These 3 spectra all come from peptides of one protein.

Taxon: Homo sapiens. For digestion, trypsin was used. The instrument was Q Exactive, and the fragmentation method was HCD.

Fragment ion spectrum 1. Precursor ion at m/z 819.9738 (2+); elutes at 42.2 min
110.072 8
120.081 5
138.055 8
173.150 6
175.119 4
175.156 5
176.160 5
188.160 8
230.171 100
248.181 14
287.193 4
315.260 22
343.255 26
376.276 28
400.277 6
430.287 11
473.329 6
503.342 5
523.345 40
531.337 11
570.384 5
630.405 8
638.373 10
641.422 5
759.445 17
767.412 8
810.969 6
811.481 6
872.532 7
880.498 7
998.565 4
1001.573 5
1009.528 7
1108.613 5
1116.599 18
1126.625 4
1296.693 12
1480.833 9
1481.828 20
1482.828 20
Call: (+229.16)-ISTVELEDFK(+229.16) (almost certain)
Fragment matches:
m/z 120.081: Imm-F
m/z 230.171: intact tag
m/z 315.260: a1
m/z 343.255: b1
m/z 376.276: y1
m/z 430.287: b2
m/z 503.342: a3
m/z 523.345: y2
m/z 531.337: b3
m/z 630.405: b4
m/z 638.373: y3
m/z 759.445: b5
m/z 767.412: y4
m/z 810.969: p-H2O++
m/z 872.532: b6
m/z 880.498: y5
m/z 1001.573: b7
m/z 1108.613: y7
m/z 1116.599: b8
m/z 1296.693: y9

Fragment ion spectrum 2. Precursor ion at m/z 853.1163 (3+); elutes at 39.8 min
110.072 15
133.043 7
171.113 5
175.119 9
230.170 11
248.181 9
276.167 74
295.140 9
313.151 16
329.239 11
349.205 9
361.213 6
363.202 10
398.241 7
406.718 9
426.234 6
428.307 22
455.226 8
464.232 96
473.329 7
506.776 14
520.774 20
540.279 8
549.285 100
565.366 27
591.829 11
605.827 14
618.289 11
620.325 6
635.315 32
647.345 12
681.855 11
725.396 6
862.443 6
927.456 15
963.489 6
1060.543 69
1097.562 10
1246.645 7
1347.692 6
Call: (+229.16)-VVHC(+57.02)SDLGLTSVPTNIPFDTR (almost certain)
Fragment matches:
m/z 110.072: Imm-H
m/z 133.043: Imm-C(cam)
m/z 171.113: internal LG
m/z 175.119: y1
m/z 230.170: intact tag
m/z 276.167: y2
m/z 295.140: internal PTN-H2O
m/z 313.151: internal PTN
m/z 329.239: b1
m/z 363.202: b4++
m/z 406.718: b5++
m/z 426.234: internal PTNI
m/z 428.307: b2
m/z 455.226: b6-H2O++
m/z 464.232: b6++
m/z 520.774: b7++
m/z 540.279: b8-H2O++
m/z 549.285: b8++
m/z 565.366: b3
m/z 605.827: b9++
m/z 618.289: y5-NH3
m/z 635.315: y5
m/z 647.345: b10-H2O++
m/z 725.396: b4
m/z 862.443: y7
m/z 927.456: b6
m/z 963.489: y8
m/z 1060.543: y9
m/z 1097.562: b8
m/z 1246.645: y11
m/z 1347.692: y12

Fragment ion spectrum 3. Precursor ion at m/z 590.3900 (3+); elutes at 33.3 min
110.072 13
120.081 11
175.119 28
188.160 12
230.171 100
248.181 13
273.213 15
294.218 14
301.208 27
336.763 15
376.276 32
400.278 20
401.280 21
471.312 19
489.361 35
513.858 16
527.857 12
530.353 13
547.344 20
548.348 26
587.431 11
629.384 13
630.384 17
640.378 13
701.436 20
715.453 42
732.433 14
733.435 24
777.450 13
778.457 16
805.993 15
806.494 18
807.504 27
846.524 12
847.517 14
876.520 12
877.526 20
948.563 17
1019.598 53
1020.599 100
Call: (+229.16)-K(+229.16)IPSGLPELK(+229.16) (almost certain)
Fragment matches:
m/z 230.171: intact tag
m/z 294.218: b1++
m/z 376.276: y1
m/z 471.312: b5++
m/z 489.361: y2
m/z 527.857: b6++
m/z 587.431: b1
m/z 715.453: y4

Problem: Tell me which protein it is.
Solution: Asporin (ASPN, Q9BXN1).

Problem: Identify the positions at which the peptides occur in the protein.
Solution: VVHCSDLGLTSVPTNIPFDTR (85-105), ISTVELEDFK (253-262), KIPSGLPELK (303-312).

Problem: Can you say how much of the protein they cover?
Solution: A total of 41 of 380 residues (11%).